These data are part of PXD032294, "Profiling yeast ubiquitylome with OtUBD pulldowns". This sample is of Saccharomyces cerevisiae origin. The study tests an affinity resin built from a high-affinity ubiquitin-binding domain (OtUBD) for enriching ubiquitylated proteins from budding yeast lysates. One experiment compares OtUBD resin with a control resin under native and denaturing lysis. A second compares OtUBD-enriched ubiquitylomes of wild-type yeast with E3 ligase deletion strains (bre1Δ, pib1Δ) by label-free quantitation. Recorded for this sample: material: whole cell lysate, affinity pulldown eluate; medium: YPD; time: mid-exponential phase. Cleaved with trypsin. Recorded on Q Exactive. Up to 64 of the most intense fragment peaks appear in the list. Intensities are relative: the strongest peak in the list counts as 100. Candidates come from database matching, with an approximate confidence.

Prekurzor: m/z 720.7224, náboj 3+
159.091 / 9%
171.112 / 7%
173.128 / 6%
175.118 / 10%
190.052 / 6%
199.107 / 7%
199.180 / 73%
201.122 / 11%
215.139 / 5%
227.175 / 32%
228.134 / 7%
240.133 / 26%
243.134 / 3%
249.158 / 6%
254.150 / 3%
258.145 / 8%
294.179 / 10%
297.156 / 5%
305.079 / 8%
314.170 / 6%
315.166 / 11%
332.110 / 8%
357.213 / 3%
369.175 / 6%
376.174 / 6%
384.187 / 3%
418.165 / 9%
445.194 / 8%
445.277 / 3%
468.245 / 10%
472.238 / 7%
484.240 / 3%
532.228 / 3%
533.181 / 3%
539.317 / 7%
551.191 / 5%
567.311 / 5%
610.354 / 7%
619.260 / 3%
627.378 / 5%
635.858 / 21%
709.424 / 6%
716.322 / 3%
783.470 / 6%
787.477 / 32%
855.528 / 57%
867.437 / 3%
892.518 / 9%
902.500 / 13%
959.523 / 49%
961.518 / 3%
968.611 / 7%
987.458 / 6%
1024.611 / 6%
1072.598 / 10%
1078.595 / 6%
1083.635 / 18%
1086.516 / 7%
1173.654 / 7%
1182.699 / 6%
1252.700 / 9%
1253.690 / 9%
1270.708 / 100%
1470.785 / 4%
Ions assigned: 175.118: y1 | 787.477: y7 | 902.500: y8 | 959.523: y9 | 1072.598: y10 | 1173.654: y11 | 1270.708: y12 | 635.858: y12(2+) | 227.175: b2 | 376.174: b3 | 1252.700: y12-18 | 1253.690: y12-17 | 445.194: b4-18 | 199.180: a2 | 171.112: internal-IG | 173.128: internal-SL-28 | 199.107: internal-PT | 201.122: internal-SL | 215.139: internal-TI | 228.134: internal-LN | 297.156: internal-SLN-18 | 315.166: internal-SLN | 484.240: internal-PTIGN[Deamidated]
Leading candidate: IIC[Methylthio]SLNSLPTIGN[Deamidated]GNLSLKR 90%
PTMs: methylthio (MMTS) blocking on C3 and deamidation on N13
Theoretical neutral mass: 2159.1442 Da
Precursor mass error: +0.5 ppm
Matched intensity: 58%
Cleavages seen: 9 of 19
Protein: SED5-binding protein 3 (SFB3, P38810)
Protein positions: 435-454
Organism: Saccharomyces cerevisiae